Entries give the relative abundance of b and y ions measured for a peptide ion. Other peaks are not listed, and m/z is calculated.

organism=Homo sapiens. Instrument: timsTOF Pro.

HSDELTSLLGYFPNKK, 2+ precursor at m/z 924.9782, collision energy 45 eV
225.098	24	b2
275.208	8	y2
340.125	17	b3
389.251	18	y3
469.168	24	b4
486.303	100	y4
582.252	31	b5
633.372	36	y5
683.299	19	b6
770.332	15	b7
796.435	18	y6
853.457	16	y7
883.416	12	b8
966.541	7	y8
996.500	35	b9
1053.521	10	b10
1079.625	15	y9
1166.657	3	y10
1216.584	13	b11
1267.704	4	y11
1363.653	18	b12
1380.789	22	y12
1509.831	20	y13
1702.844	13	b15

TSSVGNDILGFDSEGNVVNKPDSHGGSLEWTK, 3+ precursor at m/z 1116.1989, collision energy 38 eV
248.160	47	y2
432.209	51	b5
546.252	77	b6
657.310	100	y12^2
661.279	14	b7
774.363	57	b8
887.447	52	b9
962.979	77	y18^2
1101.532	51	y10
1123.532	28	b22^2
1202.064	80	y22^2
1230.575	47	y23^2
1287.117	47	y24^2
1292.599	14	b26^2
1336.115	44	b27^2
1401.172	48	y26^2
1458.194	61	y27^2

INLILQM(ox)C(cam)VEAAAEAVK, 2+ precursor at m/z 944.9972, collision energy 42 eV
228.134	100	b2
246.181	71	y2
341.218	94	b3
446.261	49	y4
454.302	79	b4
517.298	55	y5
567.386	92	b5
588.335	57	y6
659.372	70	y7
695.445	65	b6
788.415	32	y8
842.480	45	b7
887.483	60	y9
1002.511	20	b8
1047.514	56	y10
1194.549	39	y11
1301.659	10	b11
1322.608	29	y12
1372.696	22	b12
1435.692	29	y13

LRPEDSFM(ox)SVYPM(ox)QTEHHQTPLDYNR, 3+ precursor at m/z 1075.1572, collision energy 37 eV
452.225	22	y3
496.288	11	b4
640.810	88	y10^2
777.389	32	y6
941.929	41	y15^2
1006.495	26	y8
1040.959	23	b17^2
1079.483	69	b9
1143.554	100	y9
1280.613	25	y10
1386.623	33	b23^2

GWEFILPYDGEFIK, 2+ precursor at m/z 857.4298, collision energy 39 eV
244.108	77	b2
373.151	40	b3
407.265	48	y3
520.219	6	b4
536.308	23	y4
593.329	28	y5
633.303	51	b5
708.356	12	y6
746.387	49	b6
871.420	18	y7
968.472	100	y8
1081.556	49	y9
1178.552	6	b10
1194.641	7	y10
1307.594	14	b11
1341.709	13	y11
1470.751	11	y12